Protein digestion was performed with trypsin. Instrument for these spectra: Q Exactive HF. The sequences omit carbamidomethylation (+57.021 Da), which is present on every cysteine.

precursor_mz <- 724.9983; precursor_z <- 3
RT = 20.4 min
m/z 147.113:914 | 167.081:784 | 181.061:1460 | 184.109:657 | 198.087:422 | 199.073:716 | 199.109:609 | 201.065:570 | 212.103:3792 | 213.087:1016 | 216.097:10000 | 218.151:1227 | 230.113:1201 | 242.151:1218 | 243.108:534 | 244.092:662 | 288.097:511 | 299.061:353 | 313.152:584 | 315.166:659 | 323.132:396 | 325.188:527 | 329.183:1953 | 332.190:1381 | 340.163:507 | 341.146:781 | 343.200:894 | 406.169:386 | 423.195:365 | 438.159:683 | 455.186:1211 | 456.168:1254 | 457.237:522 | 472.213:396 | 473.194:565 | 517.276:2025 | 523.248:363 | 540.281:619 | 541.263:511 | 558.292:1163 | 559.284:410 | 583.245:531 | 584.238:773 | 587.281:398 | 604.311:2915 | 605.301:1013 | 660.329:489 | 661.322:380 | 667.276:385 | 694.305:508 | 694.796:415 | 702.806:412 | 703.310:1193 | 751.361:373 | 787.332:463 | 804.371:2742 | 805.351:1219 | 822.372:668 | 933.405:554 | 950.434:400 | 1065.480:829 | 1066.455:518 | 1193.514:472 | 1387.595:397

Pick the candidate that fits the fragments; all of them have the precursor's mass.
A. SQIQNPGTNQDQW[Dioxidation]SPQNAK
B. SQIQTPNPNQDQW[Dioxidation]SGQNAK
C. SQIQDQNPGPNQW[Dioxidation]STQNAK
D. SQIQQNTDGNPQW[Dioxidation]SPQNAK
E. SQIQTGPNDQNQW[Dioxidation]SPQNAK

Answer B: SQIQTPNPNQDQW[Dioxidation]SGQNAK.

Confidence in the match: strong, 90%
Explained peaks: y1 147.113, int. PN-CO 184.109, b2-H2O 198.087, b2-NH3 199.073, int. TP 199.109, int. PN 212.103, b2 216.097, y2 218.151, int. QT 230.113, int. QI 242.151, int. NQ 243.108, int. QD 244.092, int. TPN 313.152, y3-NH3 315.166, int. IQT-H2O 325.188, b3 329.183, y3 332.190, int. PNQ 340.163, int. IQT 343.200, int. PNQD 455.186, b4 457.237, y5 517.276, b5-H2O 540.281, b5-NH3 541.263, b5 558.292, int. PNQDQ 583.245, y6-NH3 587.281, y6 604.311, y12-NH3++ 694.305, y12++ 702.806, b7-H2O 751.361, y7-H2O 804.371, y7-NH3 805.351, y7 822.372, y8-NH3 933.405, y8 950.434, y9 1065.480, y10 1193.514, y12-NH3 1387.595